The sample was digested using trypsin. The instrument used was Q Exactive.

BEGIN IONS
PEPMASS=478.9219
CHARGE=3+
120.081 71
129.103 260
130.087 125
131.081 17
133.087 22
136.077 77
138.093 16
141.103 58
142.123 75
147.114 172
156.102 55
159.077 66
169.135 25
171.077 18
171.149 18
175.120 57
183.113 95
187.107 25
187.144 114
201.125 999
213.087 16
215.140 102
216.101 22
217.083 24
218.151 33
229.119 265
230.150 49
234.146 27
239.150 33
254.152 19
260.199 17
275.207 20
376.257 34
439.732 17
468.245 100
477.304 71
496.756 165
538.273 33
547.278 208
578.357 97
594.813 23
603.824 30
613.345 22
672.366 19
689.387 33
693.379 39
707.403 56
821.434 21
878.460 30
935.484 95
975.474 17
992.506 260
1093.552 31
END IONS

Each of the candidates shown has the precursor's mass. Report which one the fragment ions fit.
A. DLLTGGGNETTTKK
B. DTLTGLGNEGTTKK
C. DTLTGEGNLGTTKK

A, peptide DLLTGGGNETTTKK.

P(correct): 99%
Interpreted peaks: 147.114 y1 +K, 275.207 y2 +K, 376.257 y3 +T, 477.304 y4 +T, 578.357 y5 +T, 707.403 y6 +E, 821.434 y7 +N, 878.460 y8 +G, 439.732 y8++, 935.484 y9 +G, 468.245 y9++, 992.506 y10 +G, 496.756 y10++, 1093.552 y11 +T, 547.278 y11++, 603.824 y12++ +L, 229.119 b2 +DL, 129.103 y1-H2O, 130.087 y1-NH3, 230.150 y4-H2O++, 689.387 y6-H2O, 975.474 y10-NH3, 538.273 y11-H2O++, 594.813 y12-H2O++, 201.125 a2, 131.081 internal-TG-CO, 159.077 internal-TG, 187.144 internal-LT-CO, 215.140 internal-LT